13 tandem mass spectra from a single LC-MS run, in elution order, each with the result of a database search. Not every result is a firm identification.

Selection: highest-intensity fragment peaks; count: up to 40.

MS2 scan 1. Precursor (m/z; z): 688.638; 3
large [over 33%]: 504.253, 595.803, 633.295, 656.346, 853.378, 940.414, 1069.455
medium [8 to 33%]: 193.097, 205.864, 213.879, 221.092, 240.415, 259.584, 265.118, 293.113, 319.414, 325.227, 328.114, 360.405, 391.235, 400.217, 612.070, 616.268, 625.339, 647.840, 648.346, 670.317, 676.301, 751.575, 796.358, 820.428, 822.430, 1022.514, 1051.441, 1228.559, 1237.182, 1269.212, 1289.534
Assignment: M(+15.99)EDGKVVGYESGYENSQR
Estimated confidence: very likely
Peak labels: 504.25 -> y4 | 633.30 -> y5 | 796.36 -> y6 | 853.38 -> y7 | 940.41 -> y8 | 1069.46 -> y9 | 1289.53 -> y11 | 676.30 -> b6 | 616.27 -> y5-NH3 | 1051.44 -> y9-H2O | 328.11 -> b3-CH4SO | 193.10 -> int GY-CO | 221.09 -> int GY | 265.12 -> int YE-CO | 293.11 -> int YE | 400.22 -> int DGKV

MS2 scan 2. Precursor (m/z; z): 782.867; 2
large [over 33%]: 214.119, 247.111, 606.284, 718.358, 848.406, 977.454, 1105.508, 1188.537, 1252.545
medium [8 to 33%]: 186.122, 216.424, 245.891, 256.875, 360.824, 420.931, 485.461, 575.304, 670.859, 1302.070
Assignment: VNVM(+15.99)QEELSAGESR
Estimated confidence: very likely
Peak labels: 606.28 -> y6 | 848.41 -> y8 | 977.45 -> y9 | 1105.51 -> y10 | 1252.55 -> y11 | 214.12 -> b2 | 186.12 -> a2 | 247.11 -> int VM(+15.99)

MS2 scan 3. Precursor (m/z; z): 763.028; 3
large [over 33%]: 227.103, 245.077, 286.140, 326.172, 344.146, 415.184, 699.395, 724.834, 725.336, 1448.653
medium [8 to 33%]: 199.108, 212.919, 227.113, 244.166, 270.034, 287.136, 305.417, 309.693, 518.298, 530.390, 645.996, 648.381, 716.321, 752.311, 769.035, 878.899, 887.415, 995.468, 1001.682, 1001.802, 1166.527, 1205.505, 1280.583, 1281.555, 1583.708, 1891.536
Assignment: AVDEVPEVPANGNGNGSGNGHAPK
Estimated confidence: very likely
Peak labels: 244.17 -> y2 | 995.47 -> y11 | 1166.53 -> y13 | 1280.58 -> y14 | 1448.65 -> y16 | 724.83 -> y16^2 | 887.42 -> y19^2 | 286.14 -> b3 | 415.18 -> b4 | 716.32 -> y16-NH3^2 | 878.90 -> y19-NH3^2 | 326.17 -> int EVP | 344.15 -> int VDE | 725.34 -> y16^2 iso1

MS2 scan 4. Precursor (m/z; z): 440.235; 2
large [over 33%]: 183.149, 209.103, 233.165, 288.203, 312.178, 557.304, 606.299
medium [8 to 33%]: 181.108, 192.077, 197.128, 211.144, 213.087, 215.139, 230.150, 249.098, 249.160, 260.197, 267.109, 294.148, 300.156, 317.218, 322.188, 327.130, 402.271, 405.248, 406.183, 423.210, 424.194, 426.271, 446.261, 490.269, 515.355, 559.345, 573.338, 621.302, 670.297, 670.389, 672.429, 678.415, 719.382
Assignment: EIFPVM(+15.99)K
Estimated confidence: very likely
Peak labels: 294.15 -> y2 | 490.27 -> y4 | 230.15 -> y2-CH4SO | 426.27 -> y4-CH4SO | 573.34 -> y5-CH4SO | 215.14 -> a2
Another precursor seems to contribute: AHILEGLK, 2+, precursor 440.77. Ions: 209.10 -> b2 | 260.20 -> y2 | 317.22 -> y3 | 322.19 -> b3 | 446.26 -> y4 | 559.35 -> y5 | 672.43 -> y6

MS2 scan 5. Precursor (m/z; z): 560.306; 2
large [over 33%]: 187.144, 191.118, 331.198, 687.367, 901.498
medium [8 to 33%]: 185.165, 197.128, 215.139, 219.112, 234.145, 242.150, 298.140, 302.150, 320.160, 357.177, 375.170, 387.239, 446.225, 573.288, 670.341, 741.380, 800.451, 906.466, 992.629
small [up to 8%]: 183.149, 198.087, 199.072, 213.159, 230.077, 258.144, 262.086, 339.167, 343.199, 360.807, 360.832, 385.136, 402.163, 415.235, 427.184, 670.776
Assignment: AFTIQIDPSK
Estimated confidence: near certain
Peak labels: 234.15 -> y2 | 331.20 -> y3 | 446.23 -> y4 | 687.37 -> y6 | 800.45 -> y7 | 901.50 -> y8 | 219.11 -> b2 | 320.16 -> b3 | 670.34 -> y6-NH3 | 302.15 -> b3-H2O | 415.24 -> b4-H2O | 191.12 -> a2 | 187.14 -> int TI-CO | 197.13 -> int TI-H2O | 215.14 -> int TI | 242.15 -> int IQ | 343.20 -> int TIQ | 357.18 -> int QID

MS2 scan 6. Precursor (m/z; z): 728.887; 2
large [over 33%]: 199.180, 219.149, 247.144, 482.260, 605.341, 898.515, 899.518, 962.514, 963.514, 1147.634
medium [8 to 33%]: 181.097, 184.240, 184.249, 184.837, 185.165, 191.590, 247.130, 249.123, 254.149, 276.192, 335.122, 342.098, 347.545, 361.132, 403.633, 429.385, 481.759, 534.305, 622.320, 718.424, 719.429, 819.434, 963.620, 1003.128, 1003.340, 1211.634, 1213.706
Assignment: FVFTPM(+15.99)IAPYVR
Estimated confidence: very likely
Peak labels: 534.31 -> y4 | 605.34 -> y5 | 718.42 -> y6 | 962.51 -> y8 | 481.76 -> y8^2 | 247.14 -> b2 | 898.52 -> y8-CH4SO | 219.15 -> a2

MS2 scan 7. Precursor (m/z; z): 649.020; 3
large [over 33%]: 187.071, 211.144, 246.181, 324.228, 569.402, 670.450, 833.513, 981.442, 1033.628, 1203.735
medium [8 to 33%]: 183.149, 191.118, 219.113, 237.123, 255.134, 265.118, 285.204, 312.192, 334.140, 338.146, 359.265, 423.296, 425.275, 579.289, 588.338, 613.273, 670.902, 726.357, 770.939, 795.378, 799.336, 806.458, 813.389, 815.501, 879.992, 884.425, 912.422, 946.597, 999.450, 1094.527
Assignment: GEFAAEHGLSIYTPLIVK
Estimated confidence: near certain
Peak labels: 246.18 -> y2 | 359.27 -> y3 | 569.40 -> y5 | 285.20 -> y5^2 | 670.45 -> y6 | 833.51 -> y7 | 946.60 -> y8 | 1033.63 -> y9 | 1203.74 -> y11 | 670.90 -> y12^2 | 770.94 -> y14^2 | 806.46 -> y15^2 | 879.99 -> y16^2 | 187.07 -> b2 | 334.14 -> b3 | 799.34 -> b8 | 912.42 -> b9 | 999.45 -> b10 | 815.50 -> y7-H2O | 981.44 -> b10-H2O | 1094.53 -> b11-H2O | 884.43 -> a9 | 183.15 -> int PL-CO | 191.12 -> int FA-CO | 211.14 -> int PL | 219.11 -> int FA | 237.12 -> int YT-CO | 265.12 -> int YT | 312.19 -> int TPL | 324.23 -> int PLI | 338.15 -> int AEH | 423.30 -> int PLIV | 425.28 -> int TPLI

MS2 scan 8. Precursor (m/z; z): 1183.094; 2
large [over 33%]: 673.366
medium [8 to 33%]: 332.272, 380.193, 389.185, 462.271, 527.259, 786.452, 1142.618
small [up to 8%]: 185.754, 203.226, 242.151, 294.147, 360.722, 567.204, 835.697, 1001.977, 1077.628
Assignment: LQM(+15.99)ENEYTVVNEIIPGGPAFK
Estimated confidence: very likely
Peak labels: 462.27 -> y4 | 673.37 -> y7 | 786.45 -> y8 | 1142.62 -> y11 | 242.15 -> b2 | 389.19 -> b3 | 380.19 -> int PGGPA | 527.26 -> int PGGPAF

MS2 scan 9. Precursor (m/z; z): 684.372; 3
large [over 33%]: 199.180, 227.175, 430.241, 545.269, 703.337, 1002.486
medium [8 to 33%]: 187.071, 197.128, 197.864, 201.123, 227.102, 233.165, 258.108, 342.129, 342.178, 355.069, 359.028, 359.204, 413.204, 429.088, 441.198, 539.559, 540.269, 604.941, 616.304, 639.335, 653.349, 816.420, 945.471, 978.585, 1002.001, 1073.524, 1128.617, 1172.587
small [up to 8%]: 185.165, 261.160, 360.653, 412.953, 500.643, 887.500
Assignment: LLLPEDVVVAGEISADAPSR
Estimated confidence: near certain
Peak labels: 359.20 -> y3 | 430.24 -> y4 | 545.27 -> y5 | 616.30 -> y6 | 703.34 -> y7 | 816.42 -> y8 | 945.47 -> y9 | 1002.49 -> y10 | 1073.52 -> y11 | 1172.59 -> y12 | 227.18 -> b2 | 978.59 -> b9 | 342.18 -> y3-NH3 | 199.18 -> a2 | 187.07 -> int GE | 201.12 -> int IS | 227.10 -> int PE | 258.11 -> int AGE | 342.13 -> int PED | 441.20 -> int PEDV | 540.27 -> int PEDVV | 639.34 -> int PEDVVV

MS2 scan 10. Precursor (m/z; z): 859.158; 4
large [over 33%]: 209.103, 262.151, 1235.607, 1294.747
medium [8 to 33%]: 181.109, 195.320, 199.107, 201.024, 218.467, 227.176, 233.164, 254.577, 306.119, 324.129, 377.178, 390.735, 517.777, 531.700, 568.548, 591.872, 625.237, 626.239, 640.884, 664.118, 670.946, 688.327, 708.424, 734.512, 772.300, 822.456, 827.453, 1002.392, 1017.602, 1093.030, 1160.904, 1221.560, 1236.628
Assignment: HADWDFKPVSEIGRPFTEAEQQIM(+15.99)DIDSR
Estimated confidence: toss-up
Peak labels: 262.15 -> y2 | 377.18 -> y3 | 209.10 -> b2 | 324.13 -> b3 | 625.24 -> b5 | 772.30 -> b6 | 688.33 -> y6-CH4SO | 306.12 -> b3-H2O | 181.11 -> a2

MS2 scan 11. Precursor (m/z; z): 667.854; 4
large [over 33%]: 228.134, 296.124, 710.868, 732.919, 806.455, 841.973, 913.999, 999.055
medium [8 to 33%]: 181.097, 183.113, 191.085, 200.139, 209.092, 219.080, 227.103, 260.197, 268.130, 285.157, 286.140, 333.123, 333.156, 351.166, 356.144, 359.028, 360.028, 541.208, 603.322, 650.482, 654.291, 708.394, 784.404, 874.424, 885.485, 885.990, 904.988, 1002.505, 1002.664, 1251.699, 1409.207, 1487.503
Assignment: EPSMNLGLGSAFGRPPHLVTEAFLK
Estimated confidence: very likely
Peak labels: 260.20 -> y2 | 708.39 -> y6 | 1251.70 -> y11 | 732.92 -> y13^2 | 806.46 -> y14^2 | 841.97 -> y15^2 | 885.49 -> y16^2 | 914.00 -> y17^2 | 999.06 -> y19^2 | 227.10 -> b2 | 904.99 -> y17-H2O^2 | 209.09 -> b2-H2O | 296.12 -> b3-H2O | 541.21 -> b5-H2O | 654.29 -> b6-H2O | 286.14 -> a3 | 191.09 -> int SM-CO | 200.14 -> int NL-CO | 219.08 -> int SM | 228.13 -> int NL | 285.16 -> int NLG | 333.12 -> int SMN | 885.99 -> y16^2 iso1

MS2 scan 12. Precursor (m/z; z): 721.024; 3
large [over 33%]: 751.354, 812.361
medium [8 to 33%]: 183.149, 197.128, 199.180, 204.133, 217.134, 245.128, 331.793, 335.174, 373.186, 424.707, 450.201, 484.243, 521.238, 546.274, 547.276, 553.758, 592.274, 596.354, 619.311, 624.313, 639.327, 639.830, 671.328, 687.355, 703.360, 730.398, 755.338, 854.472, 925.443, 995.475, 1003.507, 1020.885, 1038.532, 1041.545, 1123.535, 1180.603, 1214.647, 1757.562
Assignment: RM(+15.99)VFSNPFQLIGYAADMGK
Estimated confidence: near certain
Peak labels: 204.13 -> y2 | 335.17 -> y3 | 450.20 -> y4 | 521.24 -> y5 | 592.27 -> y6 | 755.34 -> y7 | 812.36 -> y8 | 925.44 -> y9 | 1038.53 -> y10 | 751.35 -> b6 | 424.71 -> b7^2 | 995.48 -> b8 | 1123.54 -> b9 | 687.36 -> b6-CH4SO | 553.76 -> b9-NH3^2 | 217.13 -> int PF-CO | 245.13 -> int PF | 373.19 -> int PFQ

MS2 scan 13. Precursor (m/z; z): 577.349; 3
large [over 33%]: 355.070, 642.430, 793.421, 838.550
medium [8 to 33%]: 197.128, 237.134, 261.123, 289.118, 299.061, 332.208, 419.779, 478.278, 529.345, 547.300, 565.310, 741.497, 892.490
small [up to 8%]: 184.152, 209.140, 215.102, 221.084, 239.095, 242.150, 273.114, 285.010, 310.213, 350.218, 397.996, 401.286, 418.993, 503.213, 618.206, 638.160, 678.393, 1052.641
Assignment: HVLQSLDVPVIQLLR
Estimated confidence: near certain
Peak labels: 401.29 -> y3 | 529.35 -> y4 | 642.43 -> y5 | 741.50 -> y6 | 838.55 -> y7 | 419.78 -> y7^2 | 1052.64 -> y9 | 237.13 -> b2 | 350.22 -> b3 | 478.28 -> b4 | 565.31 -> b5 | 678.39 -> b6 | 793.42 -> b7 | 892.49 -> b8 | 332.21 -> b3-H2O | 547.30 -> b5-H2O | 209.14 -> a2 | 197.13 -> int VP | 215.10 -> int DV | 242.15 -> int LQ | 310.21 -> int PVI

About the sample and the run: The sample was sourced from Chlorobaculum tepidum TLS. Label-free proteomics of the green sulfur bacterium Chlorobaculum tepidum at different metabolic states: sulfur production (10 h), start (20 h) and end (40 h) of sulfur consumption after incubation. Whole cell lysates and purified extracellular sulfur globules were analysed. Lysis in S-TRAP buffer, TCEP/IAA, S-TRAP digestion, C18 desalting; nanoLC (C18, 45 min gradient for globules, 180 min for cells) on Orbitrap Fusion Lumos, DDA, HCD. Sample conditions: material: whole cell lysate; time: 40 hours post incubation. Protein cleavage by trypsin. For these spectra the fragmentation method was HCD.